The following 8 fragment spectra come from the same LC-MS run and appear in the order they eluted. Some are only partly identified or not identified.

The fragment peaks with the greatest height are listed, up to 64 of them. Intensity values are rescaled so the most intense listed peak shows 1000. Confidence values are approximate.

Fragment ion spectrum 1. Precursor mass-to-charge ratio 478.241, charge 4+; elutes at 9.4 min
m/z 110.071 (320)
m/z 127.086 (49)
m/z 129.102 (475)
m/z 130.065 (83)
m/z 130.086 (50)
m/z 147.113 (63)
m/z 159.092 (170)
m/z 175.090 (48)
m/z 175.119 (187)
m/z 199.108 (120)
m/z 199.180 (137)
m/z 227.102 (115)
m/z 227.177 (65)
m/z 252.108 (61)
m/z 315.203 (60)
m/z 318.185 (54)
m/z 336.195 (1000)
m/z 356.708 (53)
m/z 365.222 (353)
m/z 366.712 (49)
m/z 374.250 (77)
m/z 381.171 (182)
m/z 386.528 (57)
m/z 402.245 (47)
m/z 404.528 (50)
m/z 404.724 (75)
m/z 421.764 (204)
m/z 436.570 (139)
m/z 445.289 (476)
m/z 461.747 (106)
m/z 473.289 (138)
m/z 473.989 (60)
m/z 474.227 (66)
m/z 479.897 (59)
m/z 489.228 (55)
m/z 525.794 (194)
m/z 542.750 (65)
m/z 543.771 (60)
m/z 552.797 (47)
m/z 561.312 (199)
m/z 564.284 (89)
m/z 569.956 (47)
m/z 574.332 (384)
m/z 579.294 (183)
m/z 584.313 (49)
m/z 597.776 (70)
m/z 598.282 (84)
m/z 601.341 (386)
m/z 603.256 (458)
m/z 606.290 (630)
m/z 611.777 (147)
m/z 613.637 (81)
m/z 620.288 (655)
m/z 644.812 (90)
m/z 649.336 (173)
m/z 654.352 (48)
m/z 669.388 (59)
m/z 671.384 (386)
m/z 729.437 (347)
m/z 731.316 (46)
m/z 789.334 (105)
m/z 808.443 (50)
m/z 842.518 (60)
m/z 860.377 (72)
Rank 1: AMREDWAKNHPEAAKR, 99%
Explained peaks:
110.071	H immonium
159.092	W immonium
175.090	a2
175.119	y1
199.108	internal-PE-CO
227.102	internal-PE
252.108	internal-NH
336.195	y6²⁺
374.250	y3
404.724	y7²⁺
436.570	y11³⁺
445.289	y4
461.747	y8²⁺
473.989	precursor-NH3⁴⁺
489.228	b12³⁺
525.794	y9²⁺
542.750	b9-H2O²⁺
552.797	y10-NH3²⁺
561.312	y10²⁺
569.956	y14³⁺
574.332	y5
603.256	b5
611.777	b10-NH3²⁺
613.637	y15³⁺
620.288	b10²⁺
654.352	y11²⁺
671.384	y6
789.334	b6
808.443	y7
860.377	b7
Probably mixed in: ILKQAINR, 2+, precursor 478.31. Ions: b2 227.177, y3 402.245, y5 601.341, y6 729.437, y7 842.518

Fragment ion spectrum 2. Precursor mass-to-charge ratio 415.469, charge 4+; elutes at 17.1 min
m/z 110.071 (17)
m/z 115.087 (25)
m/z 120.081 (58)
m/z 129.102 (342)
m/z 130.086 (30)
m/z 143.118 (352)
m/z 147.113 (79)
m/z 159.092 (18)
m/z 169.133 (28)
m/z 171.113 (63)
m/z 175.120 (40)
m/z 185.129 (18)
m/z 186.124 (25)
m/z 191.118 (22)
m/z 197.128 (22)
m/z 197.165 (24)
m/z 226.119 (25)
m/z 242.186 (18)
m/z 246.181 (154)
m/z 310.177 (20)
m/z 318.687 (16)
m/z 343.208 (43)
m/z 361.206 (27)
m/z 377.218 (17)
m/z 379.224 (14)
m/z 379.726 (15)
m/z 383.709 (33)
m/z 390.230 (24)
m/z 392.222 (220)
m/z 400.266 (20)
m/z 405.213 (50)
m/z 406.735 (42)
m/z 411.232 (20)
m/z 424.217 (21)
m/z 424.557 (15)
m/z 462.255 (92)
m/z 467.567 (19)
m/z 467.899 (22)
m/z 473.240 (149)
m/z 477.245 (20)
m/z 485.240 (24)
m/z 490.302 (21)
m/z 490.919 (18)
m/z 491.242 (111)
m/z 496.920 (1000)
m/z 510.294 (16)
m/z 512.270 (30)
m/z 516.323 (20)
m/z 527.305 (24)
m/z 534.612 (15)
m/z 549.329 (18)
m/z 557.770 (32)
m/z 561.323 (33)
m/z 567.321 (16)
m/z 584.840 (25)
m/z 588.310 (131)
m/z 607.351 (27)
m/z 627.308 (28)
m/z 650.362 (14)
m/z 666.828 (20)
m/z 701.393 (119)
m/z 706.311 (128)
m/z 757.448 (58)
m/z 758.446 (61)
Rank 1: GLAFRESDFHRPAR, 99%
Explained peaks:
110.071	H immonium
120.081	F immonium
143.118	a2
171.113	b2
175.120	y1
185.129	internal-LA
310.177	y5-NH3²⁺
318.687	y5²⁺
343.208	y3
383.709	y6-NH3²⁺
392.222	y6²⁺
424.217	y10³⁺
473.240	y11³⁺
496.920	y12³⁺
527.305	b5-H2O
534.612	y13³⁺
557.770	y9²⁺
627.308	y10-NH3²⁺
Probably mixed in: IKFTPQGKPVVTDVK, 4+, precursor 415.00. Ions: y1 147.113, b2 242.186, y2 246.181, y3 361.206, y4 462.255, b4 490.302, y5 561.323, y7 757.448

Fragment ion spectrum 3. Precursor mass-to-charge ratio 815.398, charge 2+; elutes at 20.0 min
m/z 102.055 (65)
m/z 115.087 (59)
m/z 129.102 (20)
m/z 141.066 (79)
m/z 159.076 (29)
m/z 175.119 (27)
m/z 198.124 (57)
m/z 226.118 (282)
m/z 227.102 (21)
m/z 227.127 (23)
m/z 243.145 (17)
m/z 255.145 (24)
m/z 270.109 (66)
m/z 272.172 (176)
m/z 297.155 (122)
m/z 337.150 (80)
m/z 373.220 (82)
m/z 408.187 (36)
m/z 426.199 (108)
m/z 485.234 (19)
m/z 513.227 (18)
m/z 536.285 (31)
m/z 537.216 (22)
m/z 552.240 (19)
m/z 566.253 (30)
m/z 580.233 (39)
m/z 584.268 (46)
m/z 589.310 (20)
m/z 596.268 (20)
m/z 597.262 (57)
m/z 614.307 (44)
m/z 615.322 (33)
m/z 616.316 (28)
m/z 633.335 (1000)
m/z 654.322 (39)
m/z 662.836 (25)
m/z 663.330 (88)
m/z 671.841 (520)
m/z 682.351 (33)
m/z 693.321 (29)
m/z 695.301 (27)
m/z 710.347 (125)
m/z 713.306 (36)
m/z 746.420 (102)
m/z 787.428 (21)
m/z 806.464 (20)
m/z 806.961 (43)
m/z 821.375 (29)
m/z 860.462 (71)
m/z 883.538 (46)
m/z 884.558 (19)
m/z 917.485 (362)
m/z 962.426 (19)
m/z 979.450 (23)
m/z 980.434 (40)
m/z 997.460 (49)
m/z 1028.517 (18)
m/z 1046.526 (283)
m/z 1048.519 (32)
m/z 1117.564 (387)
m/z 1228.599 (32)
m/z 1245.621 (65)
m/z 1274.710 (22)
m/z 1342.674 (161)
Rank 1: GTEPQAEGNIPYTPR, 99%
Explained peaks:
102.055	E immonium
141.066	b2-H2O
159.076	b2
175.119	y1
198.124	internal-PQ-CO
226.118	internal-PQ
227.102	internal-EP
255.145	y2-NH3
270.109	b3-H2O
272.172	y2
297.155	internal-PQA
373.220	y3
426.199	internal-EPQA
485.234	a5
513.227	b5
536.285	y4
566.253	b6-H2O
584.268	b6
597.262	internal-PQAEGN
614.307	y11-H2O²⁺
615.322	y5-H2O
633.335	y5
662.836	y12-H2O²⁺
663.330	y12-NH3²⁺
671.841	y12²⁺
695.301	b7-H2O
713.306	b7
746.420	y6
860.462	y7
917.485	y8
979.450	b10-H2O
980.434	b10-NH3
997.460	b10
1028.517	y9-H2O
1046.526	y9
1117.564	y10
1228.599	y11-NH3
1245.621	y11
1342.674	y12

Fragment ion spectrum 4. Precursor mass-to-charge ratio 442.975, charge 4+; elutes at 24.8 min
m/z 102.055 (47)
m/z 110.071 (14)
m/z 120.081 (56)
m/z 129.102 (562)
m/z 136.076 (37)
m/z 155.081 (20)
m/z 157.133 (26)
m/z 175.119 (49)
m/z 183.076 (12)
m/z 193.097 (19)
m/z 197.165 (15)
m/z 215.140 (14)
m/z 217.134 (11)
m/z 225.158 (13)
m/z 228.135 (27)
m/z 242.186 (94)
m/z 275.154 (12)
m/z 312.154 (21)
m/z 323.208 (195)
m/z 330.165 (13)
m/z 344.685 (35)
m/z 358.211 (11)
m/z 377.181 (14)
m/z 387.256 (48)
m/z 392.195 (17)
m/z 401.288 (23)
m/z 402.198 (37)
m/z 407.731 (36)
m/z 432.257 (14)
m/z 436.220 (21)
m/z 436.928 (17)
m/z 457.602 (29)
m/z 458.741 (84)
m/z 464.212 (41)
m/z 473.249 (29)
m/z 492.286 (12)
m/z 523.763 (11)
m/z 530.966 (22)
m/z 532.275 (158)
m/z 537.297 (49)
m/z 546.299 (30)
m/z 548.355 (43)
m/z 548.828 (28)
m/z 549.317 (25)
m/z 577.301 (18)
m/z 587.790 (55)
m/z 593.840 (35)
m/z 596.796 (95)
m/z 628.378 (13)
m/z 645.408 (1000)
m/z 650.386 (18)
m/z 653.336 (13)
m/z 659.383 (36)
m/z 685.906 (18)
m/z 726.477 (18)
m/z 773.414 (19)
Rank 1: DKGYIEFLDRGHYR, 99%
Explained peaks:
102.055	E immonium
110.071	H immonium
120.081	F immonium
136.076	Y immonium
175.119	y1
344.685	y5²⁺
402.198	y6²⁺
436.220	a4
458.741	y7²⁺
464.212	b4
523.763	y8-NH3²⁺
532.275	y8²⁺
577.301	b5
587.790	y9-H2O²⁺
596.796	y9²⁺
653.336	y10²⁺

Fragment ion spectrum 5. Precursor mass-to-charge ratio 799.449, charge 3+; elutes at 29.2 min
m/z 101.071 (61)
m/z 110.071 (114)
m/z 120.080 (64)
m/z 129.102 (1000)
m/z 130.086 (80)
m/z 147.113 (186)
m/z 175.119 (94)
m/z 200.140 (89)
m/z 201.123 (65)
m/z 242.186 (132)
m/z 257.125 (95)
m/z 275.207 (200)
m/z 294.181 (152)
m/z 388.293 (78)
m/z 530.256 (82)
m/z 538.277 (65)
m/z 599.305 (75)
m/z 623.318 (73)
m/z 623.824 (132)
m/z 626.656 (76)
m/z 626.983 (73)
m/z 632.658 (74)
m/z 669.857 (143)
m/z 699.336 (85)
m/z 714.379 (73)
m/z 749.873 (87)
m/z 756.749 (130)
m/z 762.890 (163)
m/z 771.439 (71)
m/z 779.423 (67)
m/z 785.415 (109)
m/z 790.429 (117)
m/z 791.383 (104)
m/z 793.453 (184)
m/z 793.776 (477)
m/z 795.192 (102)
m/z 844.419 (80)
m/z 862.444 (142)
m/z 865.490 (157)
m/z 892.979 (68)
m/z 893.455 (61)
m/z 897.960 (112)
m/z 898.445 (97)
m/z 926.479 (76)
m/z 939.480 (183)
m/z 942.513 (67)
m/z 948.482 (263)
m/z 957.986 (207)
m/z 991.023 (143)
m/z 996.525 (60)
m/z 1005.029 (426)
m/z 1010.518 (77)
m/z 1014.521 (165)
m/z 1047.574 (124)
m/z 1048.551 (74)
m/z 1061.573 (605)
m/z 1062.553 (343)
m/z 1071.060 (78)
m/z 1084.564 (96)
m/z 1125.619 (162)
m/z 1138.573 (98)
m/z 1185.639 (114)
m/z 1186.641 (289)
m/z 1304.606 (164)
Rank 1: RAEAEAIRQLAEGEAQATLLKK, 90%
Explained peaks:
101.071	Q immonium
129.102	y1-H2O
130.086	y1-NH3
147.113	y1
275.207	y2
388.293	y3
669.857	b12²⁺
762.890	b14²⁺
793.453	precursor-H2O³⁺
793.776	precursor-NH3³⁺
862.444	b16²⁺
897.960	b17²⁺
939.480	b18-H2O²⁺
948.482	b18²⁺
996.525	b19-NH3²⁺
1005.029	b19²⁺
1061.573	b20²⁺
1125.619	b21²⁺

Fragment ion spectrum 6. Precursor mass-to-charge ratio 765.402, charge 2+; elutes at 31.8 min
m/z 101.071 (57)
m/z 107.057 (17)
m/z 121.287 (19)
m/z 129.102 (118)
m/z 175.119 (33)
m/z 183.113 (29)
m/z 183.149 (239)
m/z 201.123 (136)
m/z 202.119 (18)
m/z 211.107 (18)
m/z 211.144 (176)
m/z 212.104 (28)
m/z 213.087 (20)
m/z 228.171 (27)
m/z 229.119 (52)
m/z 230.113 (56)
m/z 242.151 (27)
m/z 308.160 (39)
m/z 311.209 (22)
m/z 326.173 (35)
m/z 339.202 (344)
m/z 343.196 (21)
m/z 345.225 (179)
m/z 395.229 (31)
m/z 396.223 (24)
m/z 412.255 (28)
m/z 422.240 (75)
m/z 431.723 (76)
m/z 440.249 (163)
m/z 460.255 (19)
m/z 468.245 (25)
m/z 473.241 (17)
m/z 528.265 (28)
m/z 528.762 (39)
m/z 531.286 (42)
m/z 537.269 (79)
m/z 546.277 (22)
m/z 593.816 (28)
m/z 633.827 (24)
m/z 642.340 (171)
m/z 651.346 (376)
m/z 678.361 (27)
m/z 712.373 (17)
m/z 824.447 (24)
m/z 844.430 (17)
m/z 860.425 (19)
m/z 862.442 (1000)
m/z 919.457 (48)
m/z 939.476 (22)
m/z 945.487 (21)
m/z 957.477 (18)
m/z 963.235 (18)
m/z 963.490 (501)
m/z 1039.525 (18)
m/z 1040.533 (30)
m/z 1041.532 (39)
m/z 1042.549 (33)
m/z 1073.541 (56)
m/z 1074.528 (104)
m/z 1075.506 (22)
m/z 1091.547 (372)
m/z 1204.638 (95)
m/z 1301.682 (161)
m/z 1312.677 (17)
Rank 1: EVPLQTPSFADGLR, 99%
Explained peaks:
101.071	Q immonium
175.119	y1
183.149	internal-PL-CO
201.123	a2
202.119	internal-QT-CO
211.107	b2-H2O
211.144	internal-PL
212.104	internal-QT-H2O
229.119	b2
230.113	internal-QT
242.151	internal-LQ
308.160	b3-H2O
326.173	b3
339.202	internal-PLQ
343.196	internal-LQT
345.225	y3
431.723	y8²⁺
440.249	internal-PLQT
460.255	y4
473.241	y9-H2O²⁺
531.286	y5
537.269	y10-H2O²⁺
546.277	y10²⁺
593.816	y11-H2O²⁺
642.340	y12-H2O²⁺
651.346	y12²⁺
678.361	y6
844.430	y8-H2O
862.442	y8
945.487	y9-H2O
963.490	y9
1073.541	y10-H2O
1074.528	y10-NH3
1091.547	y10
1204.638	y11
1301.682	y12

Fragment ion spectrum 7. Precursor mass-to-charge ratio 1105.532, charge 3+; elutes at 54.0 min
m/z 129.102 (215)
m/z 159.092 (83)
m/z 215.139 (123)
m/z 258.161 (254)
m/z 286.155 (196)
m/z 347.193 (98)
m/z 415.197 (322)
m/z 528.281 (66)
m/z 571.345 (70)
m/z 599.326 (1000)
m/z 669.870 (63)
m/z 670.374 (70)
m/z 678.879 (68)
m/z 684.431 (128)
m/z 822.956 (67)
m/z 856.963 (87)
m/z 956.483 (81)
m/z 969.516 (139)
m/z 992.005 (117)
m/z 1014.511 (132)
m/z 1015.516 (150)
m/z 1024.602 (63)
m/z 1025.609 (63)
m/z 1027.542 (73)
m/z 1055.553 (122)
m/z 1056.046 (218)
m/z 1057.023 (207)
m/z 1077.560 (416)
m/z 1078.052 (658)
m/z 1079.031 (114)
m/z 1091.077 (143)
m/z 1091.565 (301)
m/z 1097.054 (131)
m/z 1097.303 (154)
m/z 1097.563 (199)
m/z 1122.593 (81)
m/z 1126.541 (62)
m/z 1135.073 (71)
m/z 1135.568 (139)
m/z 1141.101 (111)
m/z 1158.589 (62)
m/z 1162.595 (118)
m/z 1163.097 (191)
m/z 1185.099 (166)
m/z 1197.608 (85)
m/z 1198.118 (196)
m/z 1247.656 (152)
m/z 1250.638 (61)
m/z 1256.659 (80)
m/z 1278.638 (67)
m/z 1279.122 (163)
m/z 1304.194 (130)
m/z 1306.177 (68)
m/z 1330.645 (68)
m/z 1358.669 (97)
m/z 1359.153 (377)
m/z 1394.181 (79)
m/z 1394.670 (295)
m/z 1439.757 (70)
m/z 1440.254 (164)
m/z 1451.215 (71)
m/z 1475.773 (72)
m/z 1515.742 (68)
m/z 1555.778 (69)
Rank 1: WVEIAGCGMVDPNVFEAVDRELGLDPGAQAR, 60%
Explained peaks:
159.092	W immonium
258.161	a2
286.155	b2
415.197	b3
528.281	b4
599.326	b5
1077.560	y20²⁺
1078.052	y20²⁺+i
1126.541	y21-NH3²⁺
1135.073	y21²⁺
1135.568	y21²⁺+i
1278.638	y24²⁺
1358.669	y26²⁺
1394.181	y27²⁺
1555.778	y30-H2O²⁺

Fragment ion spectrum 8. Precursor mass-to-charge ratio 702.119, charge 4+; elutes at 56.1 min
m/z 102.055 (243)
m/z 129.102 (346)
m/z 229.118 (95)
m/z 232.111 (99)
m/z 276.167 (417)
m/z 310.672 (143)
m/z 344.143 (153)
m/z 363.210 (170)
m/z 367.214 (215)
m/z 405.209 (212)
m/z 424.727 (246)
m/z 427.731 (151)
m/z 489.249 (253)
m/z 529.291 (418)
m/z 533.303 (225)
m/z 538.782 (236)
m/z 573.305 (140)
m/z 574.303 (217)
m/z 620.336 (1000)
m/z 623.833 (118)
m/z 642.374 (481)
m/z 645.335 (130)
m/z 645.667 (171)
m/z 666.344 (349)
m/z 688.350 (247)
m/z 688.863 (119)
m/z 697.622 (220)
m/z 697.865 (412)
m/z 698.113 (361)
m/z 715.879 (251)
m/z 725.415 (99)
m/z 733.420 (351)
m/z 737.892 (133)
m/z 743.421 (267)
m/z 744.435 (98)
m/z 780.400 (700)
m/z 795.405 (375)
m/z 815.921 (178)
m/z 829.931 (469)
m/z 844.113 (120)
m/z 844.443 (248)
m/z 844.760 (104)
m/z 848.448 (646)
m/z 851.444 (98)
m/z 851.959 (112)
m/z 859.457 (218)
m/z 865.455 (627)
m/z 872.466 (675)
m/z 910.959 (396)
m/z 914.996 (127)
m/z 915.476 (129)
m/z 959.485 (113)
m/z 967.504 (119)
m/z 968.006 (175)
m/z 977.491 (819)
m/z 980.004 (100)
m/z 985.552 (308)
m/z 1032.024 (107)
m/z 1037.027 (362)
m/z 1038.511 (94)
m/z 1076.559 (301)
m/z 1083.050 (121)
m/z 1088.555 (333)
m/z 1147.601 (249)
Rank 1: RVAAMLTELCKDVEVAVEDISKETR, 99%
Explained peaks:
102.055	E immonium
229.118	internal-VE
232.111	internal-CK
276.167	y2
310.672	y5²⁺
344.143	internal-DVE
363.210	b7-H2O²⁺
367.214	y6²⁺
405.209	y3
424.727	y7²⁺
427.731	b8-H2O²⁺
489.249	y8²⁺
529.291	b5
533.303	y4
538.782	y9²⁺
573.305	y15³⁺
574.303	y10²⁺
620.336	y5
623.833	y11²⁺
642.374	b6
645.335	y17³⁺
645.667	y17³⁺+i
666.344	b12²⁺
688.350	y12²⁺
697.622	precursor-H2O⁴⁺
697.865	precursor-NH3⁴⁺
698.113	precursor-NH3⁴⁺+i
715.879	b13²⁺
725.415	b7-H2O
733.420	y6
737.892	y13²⁺
743.421	b7
780.400	b14²⁺
795.405	y14²⁺
829.931	b15²⁺
848.448	y7
859.457	y15²⁺
865.455	b16²⁺
872.466	b8
910.959	y16²⁺
914.996	b17²⁺
959.485	y8-H2O
967.504	y17²⁺
968.006	y17²⁺+i
977.491	y8
985.552	b9
1032.024	y18²⁺
1037.027	b19²⁺
1076.559	y9
1088.555	b10
1147.601	y10

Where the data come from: Source species: Akkermansia muciniphila ATCC BAA-835. Sample conditions: strain: MucT (ATCC BAA-835); material: cells; medium: basal medium; treatment: vehicle control; time: 21 h. The enzyme used for digestion was trypsin. Acquisition: HCD on Orbitrap Exploris 480.